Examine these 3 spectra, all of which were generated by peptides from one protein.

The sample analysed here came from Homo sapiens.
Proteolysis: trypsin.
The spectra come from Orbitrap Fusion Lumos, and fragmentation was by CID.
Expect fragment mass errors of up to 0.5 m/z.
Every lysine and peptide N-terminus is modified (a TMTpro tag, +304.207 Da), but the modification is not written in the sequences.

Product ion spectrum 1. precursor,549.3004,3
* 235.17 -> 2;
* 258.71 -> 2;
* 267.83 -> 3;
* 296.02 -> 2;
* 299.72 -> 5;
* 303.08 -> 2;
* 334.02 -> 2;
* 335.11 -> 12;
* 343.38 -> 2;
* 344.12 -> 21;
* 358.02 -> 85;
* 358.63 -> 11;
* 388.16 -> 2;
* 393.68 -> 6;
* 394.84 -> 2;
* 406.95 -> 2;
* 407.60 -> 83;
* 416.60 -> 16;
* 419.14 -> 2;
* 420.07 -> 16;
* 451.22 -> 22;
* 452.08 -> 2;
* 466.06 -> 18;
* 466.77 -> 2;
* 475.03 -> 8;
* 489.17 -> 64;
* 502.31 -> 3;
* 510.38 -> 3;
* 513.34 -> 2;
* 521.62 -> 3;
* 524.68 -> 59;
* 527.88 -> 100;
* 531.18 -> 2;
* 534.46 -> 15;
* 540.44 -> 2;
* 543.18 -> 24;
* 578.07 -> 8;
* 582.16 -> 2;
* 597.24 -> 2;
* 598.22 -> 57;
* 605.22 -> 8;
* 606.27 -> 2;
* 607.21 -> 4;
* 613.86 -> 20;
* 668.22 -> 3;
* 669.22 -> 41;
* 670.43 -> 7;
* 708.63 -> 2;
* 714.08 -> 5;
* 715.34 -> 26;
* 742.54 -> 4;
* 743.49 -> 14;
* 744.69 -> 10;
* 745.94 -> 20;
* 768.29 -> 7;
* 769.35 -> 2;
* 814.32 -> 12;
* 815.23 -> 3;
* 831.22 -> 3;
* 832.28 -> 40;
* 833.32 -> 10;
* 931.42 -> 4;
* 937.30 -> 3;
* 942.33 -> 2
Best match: DTGHVYAM[+15.9949]K (99%)
Explained peaks:
y2²⁺ 299.72
y3²⁺ 335.11
b4²⁺ 358.02
b5²⁺ 407.60
y4²⁺ 416.60
b1 420.07
y1 451.22
y1 13C 452.08
y5²⁺ 466.06
b6²⁺ 489.17
b7²⁺ 524.68
precursor-H2O³⁺ 543.18
b3 578.07
y2 598.22
y8²⁺ 613.86
y3 669.22
b4 715.34
b5 814.32
b5 13C 815.23
y4 832.28
y4 13C 833.32
y5 931.42

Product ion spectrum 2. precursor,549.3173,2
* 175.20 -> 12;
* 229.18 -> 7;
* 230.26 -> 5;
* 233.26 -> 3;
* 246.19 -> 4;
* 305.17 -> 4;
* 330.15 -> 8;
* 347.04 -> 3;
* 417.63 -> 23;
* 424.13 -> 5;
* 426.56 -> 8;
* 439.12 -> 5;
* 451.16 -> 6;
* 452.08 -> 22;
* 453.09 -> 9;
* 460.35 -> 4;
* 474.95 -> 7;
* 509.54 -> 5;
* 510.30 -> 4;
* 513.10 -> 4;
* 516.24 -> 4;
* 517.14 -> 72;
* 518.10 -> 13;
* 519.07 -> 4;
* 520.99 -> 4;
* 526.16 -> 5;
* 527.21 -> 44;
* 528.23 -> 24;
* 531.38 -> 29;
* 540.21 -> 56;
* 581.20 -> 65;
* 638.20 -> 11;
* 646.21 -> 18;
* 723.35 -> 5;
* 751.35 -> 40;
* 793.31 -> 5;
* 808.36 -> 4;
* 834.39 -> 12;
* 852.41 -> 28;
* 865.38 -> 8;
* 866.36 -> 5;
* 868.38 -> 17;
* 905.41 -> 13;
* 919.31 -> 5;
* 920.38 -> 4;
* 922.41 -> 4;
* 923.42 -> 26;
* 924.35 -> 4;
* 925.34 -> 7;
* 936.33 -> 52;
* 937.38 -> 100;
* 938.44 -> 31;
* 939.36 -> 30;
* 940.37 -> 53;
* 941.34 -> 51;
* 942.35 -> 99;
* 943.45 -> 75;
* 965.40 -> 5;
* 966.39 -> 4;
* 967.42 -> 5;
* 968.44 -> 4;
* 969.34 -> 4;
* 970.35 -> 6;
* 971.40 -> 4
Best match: FEGLTAR (99%)
Explained peaks:
y1 175.20
y2 246.19
y3-NH3 330.15
y3 347.04
a1 424.13
b1 452.08
y5 517.14
y5 13C 518.10
precursor-H2O²⁺ 540.21
b2 581.20
b3 638.20
y6 646.21
a4 723.35
b4 751.35
b5-H2O 834.39
b5 852.41
b6-H2O 905.41
b6 923.42
b6 13C 924.35

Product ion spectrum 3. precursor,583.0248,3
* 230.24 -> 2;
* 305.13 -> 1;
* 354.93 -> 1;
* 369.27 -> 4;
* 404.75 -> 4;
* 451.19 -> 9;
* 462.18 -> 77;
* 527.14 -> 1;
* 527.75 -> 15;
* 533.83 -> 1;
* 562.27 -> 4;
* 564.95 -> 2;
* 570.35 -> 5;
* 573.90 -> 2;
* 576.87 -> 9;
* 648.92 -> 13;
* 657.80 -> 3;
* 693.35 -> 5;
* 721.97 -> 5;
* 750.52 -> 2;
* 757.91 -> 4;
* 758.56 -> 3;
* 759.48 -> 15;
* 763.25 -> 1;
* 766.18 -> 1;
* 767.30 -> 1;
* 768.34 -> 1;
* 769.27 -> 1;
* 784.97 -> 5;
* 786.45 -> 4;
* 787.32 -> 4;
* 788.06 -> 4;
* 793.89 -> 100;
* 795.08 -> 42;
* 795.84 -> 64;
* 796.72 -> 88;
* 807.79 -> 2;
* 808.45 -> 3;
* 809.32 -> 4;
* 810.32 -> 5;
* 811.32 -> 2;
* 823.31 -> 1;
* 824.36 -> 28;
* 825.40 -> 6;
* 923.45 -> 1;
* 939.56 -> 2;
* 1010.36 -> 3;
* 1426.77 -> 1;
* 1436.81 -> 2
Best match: KADMLEK (99%)
Explained peaks:
b1²⁺ 369.27
b2²⁺ 404.75
y1 451.19
b3²⁺ 462.18
b4²⁺ 527.75
y2-H2O 562.27
precursor-H2O³⁺ 576.87
b6²⁺ 648.92
y3 693.35
b2 808.45
y4 824.36
y4 13C 825.40
b3 923.45
y5 939.56
y6 1010.36

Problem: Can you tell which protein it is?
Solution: Serine/threonine-protein kinase 38 (STK38, Q15208).

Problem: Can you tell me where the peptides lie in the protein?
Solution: DTGHVYAMK (110-118), KADMLEK (122-128), FEGLTAR (448-454).

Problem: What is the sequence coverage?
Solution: They cover 23 of 465 residues (5%).